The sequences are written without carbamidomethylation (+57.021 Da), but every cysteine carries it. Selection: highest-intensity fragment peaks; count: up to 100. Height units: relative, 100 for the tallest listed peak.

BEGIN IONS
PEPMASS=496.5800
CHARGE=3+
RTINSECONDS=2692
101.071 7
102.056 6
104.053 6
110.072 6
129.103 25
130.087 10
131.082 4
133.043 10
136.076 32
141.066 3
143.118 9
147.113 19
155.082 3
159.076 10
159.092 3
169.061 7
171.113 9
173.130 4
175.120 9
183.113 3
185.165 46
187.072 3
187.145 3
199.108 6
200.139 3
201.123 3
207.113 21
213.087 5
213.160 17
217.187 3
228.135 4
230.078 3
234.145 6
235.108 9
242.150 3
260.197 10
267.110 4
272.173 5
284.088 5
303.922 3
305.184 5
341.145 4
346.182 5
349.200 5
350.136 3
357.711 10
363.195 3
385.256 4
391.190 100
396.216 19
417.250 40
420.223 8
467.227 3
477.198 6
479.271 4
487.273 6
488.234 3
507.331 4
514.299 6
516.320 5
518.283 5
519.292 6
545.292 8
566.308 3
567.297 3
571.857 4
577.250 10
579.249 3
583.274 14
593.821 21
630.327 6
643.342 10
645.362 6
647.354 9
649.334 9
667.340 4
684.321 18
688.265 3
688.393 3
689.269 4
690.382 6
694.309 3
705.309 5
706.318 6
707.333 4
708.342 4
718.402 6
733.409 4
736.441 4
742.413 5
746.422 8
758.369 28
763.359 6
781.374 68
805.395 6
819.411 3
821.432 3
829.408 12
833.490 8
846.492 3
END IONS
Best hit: EGDPDQLSKEELK
Probability: 90%
Competing matches: none in contention
Elemental formula: C62H102N16O26 | Calculated monoisotopic mass: 1486.7151 Da | Precursor error: +2.0 ppm | Share of listed intensity explained: 18% | Backbone bonds with an ion: 8 of 12 | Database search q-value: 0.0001 | Source protein: Protein S100-G (S100g, P97816)
Fragment assignments: imm(Q) 101.071, a1 102.056, y1-H2O 129.103, y1-NH3 130.087, y1 147.113, a2 159.076, b2-H2O 169.061, b2 187.072, y2 260.197, b3-H2O 284.088, y10(3+) 396.216, y8-NH3(2+) 479.271, y4 518.283, y9(2+) 545.292, y10(2+) 593.821, y6 733.409, y7 846.492
Likely also present: VLPTYDASK (2+, m/z 497.27): b2 213.160, y2 234.145, y3 305.184, y5 583.274, y6 684.321, y7 781.374

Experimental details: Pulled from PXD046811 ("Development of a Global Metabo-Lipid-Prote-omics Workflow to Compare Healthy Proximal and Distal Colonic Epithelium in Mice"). The sample was obtained from Mus musculus. The sample: genotype: wild type; health: healthy. Peptides were produced with trypsin as the protease. How were the spectra acquired? On Q Exactive HF-X, using HCD.